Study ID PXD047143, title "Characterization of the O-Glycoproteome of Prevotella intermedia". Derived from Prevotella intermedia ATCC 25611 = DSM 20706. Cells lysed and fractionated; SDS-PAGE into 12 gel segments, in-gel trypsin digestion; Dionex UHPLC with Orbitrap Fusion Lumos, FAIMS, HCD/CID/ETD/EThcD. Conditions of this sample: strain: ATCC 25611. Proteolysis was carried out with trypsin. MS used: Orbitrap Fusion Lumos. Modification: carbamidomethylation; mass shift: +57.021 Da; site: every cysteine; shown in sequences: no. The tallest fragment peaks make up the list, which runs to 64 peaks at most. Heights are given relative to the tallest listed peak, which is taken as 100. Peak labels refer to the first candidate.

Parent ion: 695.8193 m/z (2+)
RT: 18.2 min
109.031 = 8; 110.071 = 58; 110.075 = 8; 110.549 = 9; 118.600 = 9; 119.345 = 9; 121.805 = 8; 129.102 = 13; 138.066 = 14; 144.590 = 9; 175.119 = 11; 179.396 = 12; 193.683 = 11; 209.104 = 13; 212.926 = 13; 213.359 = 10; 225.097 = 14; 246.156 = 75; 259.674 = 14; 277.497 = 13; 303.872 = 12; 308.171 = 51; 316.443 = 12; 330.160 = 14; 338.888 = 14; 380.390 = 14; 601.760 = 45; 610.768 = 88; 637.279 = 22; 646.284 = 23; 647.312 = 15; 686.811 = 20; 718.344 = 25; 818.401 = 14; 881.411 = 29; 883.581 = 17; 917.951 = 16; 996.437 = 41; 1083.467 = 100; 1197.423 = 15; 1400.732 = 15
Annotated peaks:
y1 +R 175.119
y2 +A 246.156
y6 647.312
y7 +A 718.344
y8 +Y 881.411
y9 +D 996.437
y10 +S 1083.467
y11^2+ +H 610.768
y12^2+ +A 646.284
b3 +VAH 308.171
y11-18^2+ 601.760
y12-18^2+ 637.279
parent-18^2+ 686.811
internal-AH 209.104
internal-HS 225.097
immonium H 110.071
Assignment: VAHSDYATQGDAR
Confidence in the match: 99%
Mods: none; Molecular formula: C57H87N19O22; Error: -2.3 ppm; Share of listed intensity explained: 67%; Backbone bonds with an ion: 9 of 12; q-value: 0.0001; Measured neutral mass: 1389.624 Da; Residues the ladder does not order: T8-D11